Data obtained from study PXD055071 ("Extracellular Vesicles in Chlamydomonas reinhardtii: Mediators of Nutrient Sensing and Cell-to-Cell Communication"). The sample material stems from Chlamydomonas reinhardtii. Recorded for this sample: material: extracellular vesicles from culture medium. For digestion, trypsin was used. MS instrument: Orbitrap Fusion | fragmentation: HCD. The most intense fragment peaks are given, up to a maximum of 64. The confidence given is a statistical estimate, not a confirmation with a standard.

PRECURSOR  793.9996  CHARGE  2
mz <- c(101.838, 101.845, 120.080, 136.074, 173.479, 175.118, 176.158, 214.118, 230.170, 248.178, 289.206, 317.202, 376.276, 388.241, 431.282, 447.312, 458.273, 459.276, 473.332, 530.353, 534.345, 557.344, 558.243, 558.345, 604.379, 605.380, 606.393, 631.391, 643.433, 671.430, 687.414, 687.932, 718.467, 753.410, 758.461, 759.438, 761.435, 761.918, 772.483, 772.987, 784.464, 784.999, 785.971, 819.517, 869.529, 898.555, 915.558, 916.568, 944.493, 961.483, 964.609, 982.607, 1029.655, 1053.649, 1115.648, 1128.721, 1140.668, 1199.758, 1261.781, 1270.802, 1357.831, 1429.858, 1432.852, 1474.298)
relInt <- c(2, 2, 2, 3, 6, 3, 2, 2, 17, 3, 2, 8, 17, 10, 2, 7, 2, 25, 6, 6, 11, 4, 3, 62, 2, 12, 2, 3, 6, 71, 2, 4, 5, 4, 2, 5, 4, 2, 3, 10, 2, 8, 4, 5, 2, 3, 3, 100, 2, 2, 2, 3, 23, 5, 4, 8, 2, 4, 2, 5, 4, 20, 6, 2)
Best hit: (tmt)-SAAVIPTIASAK(tmt)
ID confidence: very strong
Matched intensity: 76% | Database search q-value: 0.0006 | Observed mass: 1585.985 Da | Order taken from the database: none
Fragment assignments: 376.28 = y1; 447.31 = y2; 534.35 = y3; 605.38 = y4; 718.47 = y5; 819.52 = y6; 916.57 = y7; 1029.66 = y8; 1128.72 = y9; 1199.76 = y10; 1270.80 = y11; 317.20 = b1; 388.24 = b2; 459.28 = b3; 558.35 = b4; 671.43 = b5; 869.53 = b7; 982.61 = b8; 1053.65 = b9; 898.56 = y7-H2O; 964.61 = b8-H2O; 289.21 = a1; 431.28 = a3; 530.35 = a4; 643.43 = a5; 785.00 = precursor-H2O++; 230.17 = tag ion